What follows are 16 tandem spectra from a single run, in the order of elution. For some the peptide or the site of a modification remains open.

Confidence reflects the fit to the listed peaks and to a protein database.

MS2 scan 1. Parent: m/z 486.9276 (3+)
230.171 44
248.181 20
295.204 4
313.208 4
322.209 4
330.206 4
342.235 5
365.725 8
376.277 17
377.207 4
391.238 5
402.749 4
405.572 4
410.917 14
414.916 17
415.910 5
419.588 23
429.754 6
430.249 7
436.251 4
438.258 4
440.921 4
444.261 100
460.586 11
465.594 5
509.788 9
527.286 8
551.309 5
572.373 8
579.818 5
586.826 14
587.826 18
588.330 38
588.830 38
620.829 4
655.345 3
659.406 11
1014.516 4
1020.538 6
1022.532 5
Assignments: y(1) +K[+229.1629] 376.277 | y(3)++ +GR 295.204 | y(5)++ +QS 402.749 | b(1) +[+229.1629]-M[+15.9949] 377.207 | y(3)-NH3 572.373 | y(4)-NH3 659.406 | y(4)-NH3++ 330.206 | prec-CH4SO+++ 465.594 | tag ion 230.171
Leading candidate: [+229.1629]-M[+15.9949]MM[+15.9949]QSGRK[+229.1629] [30%] / [+229.1629]-M[+15.9949]M[+15.9949]MQSGRK[+229.1629] [25%]
Measured neutral mass: 1457.761 Da

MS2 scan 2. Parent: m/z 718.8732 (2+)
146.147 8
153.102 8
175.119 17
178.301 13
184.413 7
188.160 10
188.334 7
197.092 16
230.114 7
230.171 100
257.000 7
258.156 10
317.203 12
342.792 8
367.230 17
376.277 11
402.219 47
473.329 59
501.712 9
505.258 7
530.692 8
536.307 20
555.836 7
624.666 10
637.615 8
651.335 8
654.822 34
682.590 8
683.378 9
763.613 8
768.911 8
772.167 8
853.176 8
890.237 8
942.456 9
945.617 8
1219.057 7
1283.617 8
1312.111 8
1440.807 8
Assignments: y(1) +K[+229.1629] 376.277 | y(2) +C[+57.0215] 536.307 | y(3) +D 651.335 | y(5) +QY 942.456 | b(1) +[+229.1629]-H 367.230 | tag ion 230.171
Leading candidate: [+229.1629]-HQQYDC[+57.0215]K[+229.1629] [85%]
Mods: a TMT 6/10/11-plex tag on the N-terminus, carbamidomethylation on C6 and a TMT 6/10/11-plex tag on K7; Elemental formula: C56[13C]8H99N15[15N]2O18S; Theoretical neutral mass: 1435.7284 Da; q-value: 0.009; Species: Mus musculus; Measured neutral mass: 1435.732 Da

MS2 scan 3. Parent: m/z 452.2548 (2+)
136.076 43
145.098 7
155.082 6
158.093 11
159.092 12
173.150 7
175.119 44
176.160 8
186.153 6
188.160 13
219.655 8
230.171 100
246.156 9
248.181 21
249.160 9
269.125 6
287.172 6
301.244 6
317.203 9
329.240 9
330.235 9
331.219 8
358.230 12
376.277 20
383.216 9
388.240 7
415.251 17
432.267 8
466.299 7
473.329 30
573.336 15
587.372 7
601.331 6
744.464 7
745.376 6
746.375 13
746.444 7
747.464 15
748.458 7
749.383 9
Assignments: y(1) +R 175.119 | y(2) +A 246.156 | b(2) +[+229.1629]-AG 358.230 | b(3) +G 415.251 | y(1)-NH3 158.093 | a(2) 330.235 | immonium W 159.092 | tag ion 230.171
Leading candidate: [+229.1629]-AGGGWAR [45%]
Measured neutral mass: 902.495 Da

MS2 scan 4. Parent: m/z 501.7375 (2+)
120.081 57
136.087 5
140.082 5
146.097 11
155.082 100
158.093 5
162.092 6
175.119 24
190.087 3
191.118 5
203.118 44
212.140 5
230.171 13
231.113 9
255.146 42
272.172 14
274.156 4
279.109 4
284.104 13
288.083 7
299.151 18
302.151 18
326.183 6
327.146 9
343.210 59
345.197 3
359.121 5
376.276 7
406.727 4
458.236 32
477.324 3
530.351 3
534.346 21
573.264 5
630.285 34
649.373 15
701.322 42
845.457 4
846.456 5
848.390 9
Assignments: none made
Leading candidate: no reliable match
Measured neutral mass: 1001.460 Da

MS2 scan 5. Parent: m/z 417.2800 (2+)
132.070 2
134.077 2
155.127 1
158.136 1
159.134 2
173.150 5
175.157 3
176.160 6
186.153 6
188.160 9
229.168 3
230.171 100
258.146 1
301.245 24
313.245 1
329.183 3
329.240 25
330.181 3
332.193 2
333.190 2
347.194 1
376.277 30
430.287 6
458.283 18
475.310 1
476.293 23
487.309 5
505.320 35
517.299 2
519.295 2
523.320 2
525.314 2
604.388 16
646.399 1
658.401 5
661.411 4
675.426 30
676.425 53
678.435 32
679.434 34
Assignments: none made
Leading candidate: no reliable match
Measured neutral mass: 832.545 Da

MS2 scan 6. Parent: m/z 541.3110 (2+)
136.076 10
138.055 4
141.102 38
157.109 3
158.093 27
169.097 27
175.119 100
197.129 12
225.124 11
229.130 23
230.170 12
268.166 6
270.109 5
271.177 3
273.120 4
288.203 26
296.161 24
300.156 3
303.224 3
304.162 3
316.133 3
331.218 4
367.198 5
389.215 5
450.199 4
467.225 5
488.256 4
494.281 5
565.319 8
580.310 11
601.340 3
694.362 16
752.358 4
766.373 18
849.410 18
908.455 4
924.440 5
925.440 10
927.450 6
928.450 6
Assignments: none made
Leading candidate: no confident match
Measured neutral mass: 1080.607 Da
Part of the spectrum fits: [+229.1629]-TYAEVDR (2+, m/z 541.79): y(1) 175.119 | y(3) 389.215 | b(2) 494.281 | b(3) 565.319 | b(4) 694.362 | y(6) 752.358 | b(6) 908.455

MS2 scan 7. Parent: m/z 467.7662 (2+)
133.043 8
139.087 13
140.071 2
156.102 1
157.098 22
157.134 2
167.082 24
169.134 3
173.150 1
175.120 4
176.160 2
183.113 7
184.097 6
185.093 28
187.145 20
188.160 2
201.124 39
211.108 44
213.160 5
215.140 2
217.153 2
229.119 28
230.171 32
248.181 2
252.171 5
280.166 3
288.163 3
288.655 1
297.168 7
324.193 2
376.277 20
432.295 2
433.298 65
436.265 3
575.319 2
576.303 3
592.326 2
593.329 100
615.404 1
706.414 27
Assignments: none made
Leading candidate: no reliable match
Measured neutral mass: 933.518 Da

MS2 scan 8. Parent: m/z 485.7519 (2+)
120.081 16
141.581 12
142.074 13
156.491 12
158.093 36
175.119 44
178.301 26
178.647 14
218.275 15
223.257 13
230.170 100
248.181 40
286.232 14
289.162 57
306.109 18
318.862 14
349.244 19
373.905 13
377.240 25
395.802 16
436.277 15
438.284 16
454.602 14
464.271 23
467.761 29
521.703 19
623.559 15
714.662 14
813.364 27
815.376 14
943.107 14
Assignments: none made
Leading candidate: no confident match
Measured neutral mass: 969.489 Da

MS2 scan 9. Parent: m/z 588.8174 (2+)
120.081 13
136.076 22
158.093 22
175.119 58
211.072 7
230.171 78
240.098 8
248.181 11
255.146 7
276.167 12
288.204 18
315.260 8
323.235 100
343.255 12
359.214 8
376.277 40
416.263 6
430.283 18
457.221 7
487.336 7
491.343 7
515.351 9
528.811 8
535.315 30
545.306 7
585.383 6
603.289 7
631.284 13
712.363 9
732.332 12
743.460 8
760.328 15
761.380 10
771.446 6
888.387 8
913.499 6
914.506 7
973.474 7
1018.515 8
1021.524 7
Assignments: none made
Leading candidate: no reliable match
Measured neutral mass: 1175.620 Da

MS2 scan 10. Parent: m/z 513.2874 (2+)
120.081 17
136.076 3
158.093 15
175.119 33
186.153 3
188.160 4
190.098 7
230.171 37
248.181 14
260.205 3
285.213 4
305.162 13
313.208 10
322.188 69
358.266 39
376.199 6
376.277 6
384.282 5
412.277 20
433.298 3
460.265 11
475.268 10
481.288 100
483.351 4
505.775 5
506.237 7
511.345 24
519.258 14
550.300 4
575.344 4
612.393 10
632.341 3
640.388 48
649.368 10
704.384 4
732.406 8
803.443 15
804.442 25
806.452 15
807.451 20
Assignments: none made
Leading candidate: no peptide assigned
Measured neutral mass: 1024.560 Da

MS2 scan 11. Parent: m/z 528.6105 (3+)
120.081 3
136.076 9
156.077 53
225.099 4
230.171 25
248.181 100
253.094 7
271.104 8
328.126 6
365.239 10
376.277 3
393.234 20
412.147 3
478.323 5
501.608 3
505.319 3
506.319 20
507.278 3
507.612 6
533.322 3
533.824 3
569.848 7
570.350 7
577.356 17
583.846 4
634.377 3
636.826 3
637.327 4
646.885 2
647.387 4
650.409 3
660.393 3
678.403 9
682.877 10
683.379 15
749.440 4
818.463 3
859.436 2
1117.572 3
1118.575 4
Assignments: none made
Leading candidate: unknown
Measured neutral mass: 1582.810 Da

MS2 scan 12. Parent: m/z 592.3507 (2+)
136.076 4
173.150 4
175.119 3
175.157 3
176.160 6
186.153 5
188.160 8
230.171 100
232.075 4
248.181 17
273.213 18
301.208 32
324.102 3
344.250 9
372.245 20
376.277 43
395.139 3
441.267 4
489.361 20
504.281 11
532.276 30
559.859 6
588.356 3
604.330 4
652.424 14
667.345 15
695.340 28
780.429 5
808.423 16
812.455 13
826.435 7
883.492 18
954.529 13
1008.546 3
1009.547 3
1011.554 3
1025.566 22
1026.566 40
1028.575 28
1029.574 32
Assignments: none made
Leading candidate: no reliable match
Measured neutral mass: 1182.687 Da

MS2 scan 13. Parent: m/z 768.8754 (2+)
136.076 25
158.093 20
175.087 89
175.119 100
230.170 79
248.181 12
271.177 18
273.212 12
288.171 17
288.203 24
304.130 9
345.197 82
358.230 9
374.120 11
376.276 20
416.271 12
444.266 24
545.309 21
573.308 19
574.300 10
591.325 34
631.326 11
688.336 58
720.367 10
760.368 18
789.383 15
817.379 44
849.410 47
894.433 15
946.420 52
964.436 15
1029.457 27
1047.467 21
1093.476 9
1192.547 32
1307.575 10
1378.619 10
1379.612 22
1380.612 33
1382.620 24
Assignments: none made
Leading candidate: unidentified
Measured neutral mass: 1535.736 Da

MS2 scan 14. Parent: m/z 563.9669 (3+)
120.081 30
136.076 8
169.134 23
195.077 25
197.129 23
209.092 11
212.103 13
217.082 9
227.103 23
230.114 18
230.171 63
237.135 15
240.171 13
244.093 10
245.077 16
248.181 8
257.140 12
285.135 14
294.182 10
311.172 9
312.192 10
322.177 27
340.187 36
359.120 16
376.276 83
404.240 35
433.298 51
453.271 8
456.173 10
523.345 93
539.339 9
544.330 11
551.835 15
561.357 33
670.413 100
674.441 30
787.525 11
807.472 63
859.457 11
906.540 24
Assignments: none made
Leading candidate: none found
Measured neutral mass: 1688.879 Da

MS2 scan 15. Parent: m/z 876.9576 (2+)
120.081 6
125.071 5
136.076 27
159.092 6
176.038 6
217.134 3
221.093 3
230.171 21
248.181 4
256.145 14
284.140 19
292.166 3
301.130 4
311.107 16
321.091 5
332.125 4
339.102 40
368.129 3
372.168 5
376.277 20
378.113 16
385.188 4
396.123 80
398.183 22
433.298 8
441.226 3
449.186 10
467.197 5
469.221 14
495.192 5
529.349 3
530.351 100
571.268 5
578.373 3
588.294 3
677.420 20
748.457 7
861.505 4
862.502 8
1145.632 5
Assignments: none made
Leading candidate: unassigned
Measured neutral mass: 1751.901 Da

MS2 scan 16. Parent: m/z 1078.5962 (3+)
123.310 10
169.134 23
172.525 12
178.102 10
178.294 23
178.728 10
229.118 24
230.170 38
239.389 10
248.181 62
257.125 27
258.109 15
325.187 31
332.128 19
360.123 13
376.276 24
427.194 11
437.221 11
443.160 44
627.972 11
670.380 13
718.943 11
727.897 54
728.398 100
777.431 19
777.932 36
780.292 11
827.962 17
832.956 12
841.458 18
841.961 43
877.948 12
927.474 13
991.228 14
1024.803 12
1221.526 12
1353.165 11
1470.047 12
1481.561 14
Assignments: none made
Leading candidate: not identified
Measured neutral mass: 3232.767 Da

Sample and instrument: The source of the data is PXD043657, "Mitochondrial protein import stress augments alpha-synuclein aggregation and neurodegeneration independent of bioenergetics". The material is from Mus musculus. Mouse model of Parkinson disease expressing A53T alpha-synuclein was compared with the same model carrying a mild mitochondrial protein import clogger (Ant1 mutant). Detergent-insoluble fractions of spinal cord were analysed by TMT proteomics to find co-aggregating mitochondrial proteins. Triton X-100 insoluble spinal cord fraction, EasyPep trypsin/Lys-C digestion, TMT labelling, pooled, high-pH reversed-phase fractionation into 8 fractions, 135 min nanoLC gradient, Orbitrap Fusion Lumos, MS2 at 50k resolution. Experimental condition: material: spinal cord, Triton X-100 insoluble fraction; extract: 0.5% Triton X-100 insoluble fraction. Proteins were digested with trypsin. Instrument | Orbitrap Fusion Lumos.